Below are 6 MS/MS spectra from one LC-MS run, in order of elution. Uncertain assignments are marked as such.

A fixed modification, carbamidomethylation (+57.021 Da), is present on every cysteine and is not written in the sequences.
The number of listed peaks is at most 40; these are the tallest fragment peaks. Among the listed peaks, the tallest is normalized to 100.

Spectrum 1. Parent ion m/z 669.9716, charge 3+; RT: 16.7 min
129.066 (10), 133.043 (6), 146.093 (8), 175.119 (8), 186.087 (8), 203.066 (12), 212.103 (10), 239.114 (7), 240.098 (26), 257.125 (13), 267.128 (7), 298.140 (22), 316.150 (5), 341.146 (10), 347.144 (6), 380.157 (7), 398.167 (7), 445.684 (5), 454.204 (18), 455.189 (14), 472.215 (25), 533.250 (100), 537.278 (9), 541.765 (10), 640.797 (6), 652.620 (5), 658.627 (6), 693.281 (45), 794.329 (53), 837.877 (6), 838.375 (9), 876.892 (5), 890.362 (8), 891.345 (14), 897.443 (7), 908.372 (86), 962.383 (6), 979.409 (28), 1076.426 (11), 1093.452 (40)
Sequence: (+42.01)-CLRDSLKNANTCPTCR
Assignment confidence: 85%
Next best: none
Chemical formula: C78H134N28O28S3
Intensity explained: 68%
Bond coverage: 7 of 15
From protein: E3 ubiquitin-protein ligase RNF4 (RNF4, P78317)
Ion assignments: immonium C(cam) at 133.043, y1 at 175.119, int. NA at 186.087, int. DS at 203.066, y4^2+ at 267.128, int. DSL-H2O at 298.140, int. DSL at 316.150, y5^2+ at 347.144, y7-H2O^2+ at 445.684, y4 at 533.250, y5 at 693.281, y6 at 794.329, y7-H2O at 890.362, y7-NH3 at 891.345, y7 at 908.372, y8-NH3 at 962.383, y8 at 979.409, y9-NH3 at 1076.426, y9 at 1093.452

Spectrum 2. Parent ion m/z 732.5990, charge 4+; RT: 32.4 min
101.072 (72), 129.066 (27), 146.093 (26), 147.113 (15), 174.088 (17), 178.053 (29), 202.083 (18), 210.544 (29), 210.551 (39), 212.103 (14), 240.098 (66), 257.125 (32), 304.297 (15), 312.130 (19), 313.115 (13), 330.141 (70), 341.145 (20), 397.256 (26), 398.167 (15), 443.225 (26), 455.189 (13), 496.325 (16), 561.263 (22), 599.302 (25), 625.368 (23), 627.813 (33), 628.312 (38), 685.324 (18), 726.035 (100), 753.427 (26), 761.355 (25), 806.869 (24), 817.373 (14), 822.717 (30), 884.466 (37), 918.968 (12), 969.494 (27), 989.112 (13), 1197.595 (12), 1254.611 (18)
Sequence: QGASKN(+0.98)SQLGQSKDQDGPSEMQEVHLK
Assignment confidence: 30%
Next best: QGASKNSQ(+0.98)LGQSKDQDGPSEMQEVHLK 20%; QGASKNSQLGQ(+0.98)SKDQDGPSEMQEVHLK 15%; QGASKNSQLGQSKDQDGPSEMQEVHLK via the M+1 peak 10%
Ion assignments (best match): a1 at 101.072, y1 at 147.113, b3-NH3 at 240.098, b3 at 257.125, y3 at 397.256, int. QDGP at 398.167, y4 at 496.325, y10^2+ at 599.302, y5 at 625.368, y11^2+ at 627.813, y11^2+ M+1 at 628.312, y12^2+ at 685.324, y6 at 753.427, y14^2+ at 806.869, y7 at 884.466, y10 at 1197.595, y11 at 1254.611

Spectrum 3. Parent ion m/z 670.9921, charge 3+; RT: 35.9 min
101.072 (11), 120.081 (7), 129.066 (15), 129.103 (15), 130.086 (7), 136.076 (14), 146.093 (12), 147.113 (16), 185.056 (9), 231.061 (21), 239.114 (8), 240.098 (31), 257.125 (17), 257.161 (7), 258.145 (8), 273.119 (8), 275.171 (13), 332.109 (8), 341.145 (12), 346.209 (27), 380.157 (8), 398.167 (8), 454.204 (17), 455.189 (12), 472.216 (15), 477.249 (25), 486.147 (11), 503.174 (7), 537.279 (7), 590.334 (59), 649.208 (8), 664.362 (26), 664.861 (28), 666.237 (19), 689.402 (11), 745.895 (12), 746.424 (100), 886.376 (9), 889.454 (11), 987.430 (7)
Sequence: QWRDDTGN(+0.98)YKGVLMAQK
Assignment confidence: 45%
Next best: Q(+0.98)WRDDTGNYKGVLMAQK 25%; QWRDDTGNYKGVLMAQK via the M+1 peak 15%
From protein: Zinc finger protein 160 (ZNF160, Q9HCG1)
Ion assignments (best match): a1 at 101.072, y1-H2O at 129.103, y1-NH3 at 130.086, immonium Y at 136.076, y1 at 147.113, int. DD at 231.061, y2-H2O at 257.161, y2-NH3 at 258.145, y2 at 275.171, int. DDT at 332.109, y3 at 346.209, y4 at 477.249, y5 at 590.334, y6 at 689.402, y7 at 746.424

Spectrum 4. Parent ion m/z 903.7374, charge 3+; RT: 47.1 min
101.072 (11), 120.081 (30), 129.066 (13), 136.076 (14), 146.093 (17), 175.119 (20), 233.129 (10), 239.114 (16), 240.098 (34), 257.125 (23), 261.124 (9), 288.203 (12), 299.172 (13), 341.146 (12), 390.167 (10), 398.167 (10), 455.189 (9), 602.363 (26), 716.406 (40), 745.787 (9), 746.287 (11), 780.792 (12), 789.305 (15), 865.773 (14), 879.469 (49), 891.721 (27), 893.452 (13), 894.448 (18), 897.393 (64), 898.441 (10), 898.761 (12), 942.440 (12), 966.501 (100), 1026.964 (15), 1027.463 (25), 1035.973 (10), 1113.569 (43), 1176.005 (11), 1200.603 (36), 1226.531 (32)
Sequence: (+42.01)-GEKPYECKECGESFSYNSNLIR
Assignment confidence: 85%
Next best: none
Chemical formula: C115H173N31O41S2
Intensity explained: 46%
Bond coverage: 8 of 21
From protein: Zinc finger and SCAN domain-containing protein 2 (ZSCAN2, Q7Z7L9)
Ion assignments: immonium F at 120.081, immonium Y at 136.076, y1 at 175.119, int. PY-CO at 233.129, int. PY at 261.124, y2 at 288.203, int. PYE at 390.167, y5 at 602.363, y6 at 716.406, y7 at 879.469, y8 at 966.501, y9 at 1113.569, y10 at 1200.603

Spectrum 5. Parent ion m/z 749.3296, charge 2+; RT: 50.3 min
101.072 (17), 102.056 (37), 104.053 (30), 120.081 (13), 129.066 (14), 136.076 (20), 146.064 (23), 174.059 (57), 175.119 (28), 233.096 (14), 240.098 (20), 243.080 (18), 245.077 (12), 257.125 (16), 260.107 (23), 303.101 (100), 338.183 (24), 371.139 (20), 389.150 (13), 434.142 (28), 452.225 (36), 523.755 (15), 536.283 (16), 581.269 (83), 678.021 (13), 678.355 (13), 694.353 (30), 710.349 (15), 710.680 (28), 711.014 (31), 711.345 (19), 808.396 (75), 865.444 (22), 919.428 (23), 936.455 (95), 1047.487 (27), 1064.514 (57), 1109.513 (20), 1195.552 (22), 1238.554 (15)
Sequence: (+42.01)-MEMQQNIENYR
Assignment confidence: 99%
Next best: none
Chemical formula: C61H96N18O22S2
Intensity explained: 76%
Bond coverage: 10 of 10
From protein: Prolyl 3-hydroxylase 2 (P3H2, Q8IVL5)
Ion assignments: immonium Q at 101.072, immonium E at 102.056, immonium M at 104.053, immonium Y at 136.076, a1 at 146.064, b1 at 174.059, y1 at 175.119, int. QQ at 257.125, int. MQ at 260.107, b2 at 303.101, y2 at 338.183, int. EMQ-H2O at 371.139, int. EMQ at 389.150, b3 at 434.142, y3 at 452.225, y8-H2O^2+ at 523.755, y4 at 581.269, y5 at 694.353, y6 at 808.396, y7-NH3 at 919.428, y7 at 936.455, y8-NH3 at 1047.487, y8 at 1064.514, y9 at 1195.552

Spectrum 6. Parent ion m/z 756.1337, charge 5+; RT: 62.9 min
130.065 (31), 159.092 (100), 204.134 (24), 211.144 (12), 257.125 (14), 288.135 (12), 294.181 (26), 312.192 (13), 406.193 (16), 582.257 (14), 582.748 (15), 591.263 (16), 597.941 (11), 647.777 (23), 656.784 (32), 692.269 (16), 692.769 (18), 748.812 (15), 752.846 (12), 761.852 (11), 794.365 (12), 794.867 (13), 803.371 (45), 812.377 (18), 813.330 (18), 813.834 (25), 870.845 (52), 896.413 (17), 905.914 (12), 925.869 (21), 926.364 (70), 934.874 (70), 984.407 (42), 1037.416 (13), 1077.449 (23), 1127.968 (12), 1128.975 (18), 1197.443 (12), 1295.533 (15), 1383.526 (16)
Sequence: (+43.01)-HYKHEDAKEMPLTWVQDEIWCHDSYESDGK
Assignment confidence: 90%
Next best: none
Chemical formula: C165H234N44O55S2
Intensity explained: 88%
Bond coverage: 14 of 29
From protein: Zinc finger protein 572 (ZNF572, Q7Z3I7)
Ion assignments: immonium W at 159.092, y2 at 204.134, int. PL at 211.144, int. TW at 288.135, int. PLT-H2O at 294.181, int. PLT at 312.192, y4 at 406.193, b9-H2O^2+ at 582.257, b9-NH3^2+ at 582.748, b9^2+ at 591.263, b10-H2O^2+ at 647.777, b10^2+ at 656.784, y11^2+ at 692.269, y11^2+ M+1 at 692.769, y12^2+ at 748.812, b12-H2O^2+ at 752.846, b12^2+ at 761.852, b13-H2O^2+ at 803.371, b13^2+ at 812.377, y13^2+ at 813.330, y13^2+ M+1 at 813.834, y14^2+ at 870.845, b14-H2O^2+ at 896.413, y15-H2O^2+ at 925.869, y15-NH3^2+ at 926.364, y15^2+ at 934.874, y16^2+ at 984.407, y9 at 1037.416, y17^2+ at 1077.449, y18^2+ at 1127.968, y10 at 1197.443, b10-NH3 at 1295.533, y11 at 1383.526

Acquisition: Source species: Homo sapiens. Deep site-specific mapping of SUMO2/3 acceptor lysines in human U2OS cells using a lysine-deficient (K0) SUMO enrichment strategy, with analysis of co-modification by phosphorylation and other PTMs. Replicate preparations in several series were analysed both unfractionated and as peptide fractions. Recorded for this sample: strain: U2OS; material: cells; method: Q Exactive HF; fraction: F2. Fragmentation mode: HCD.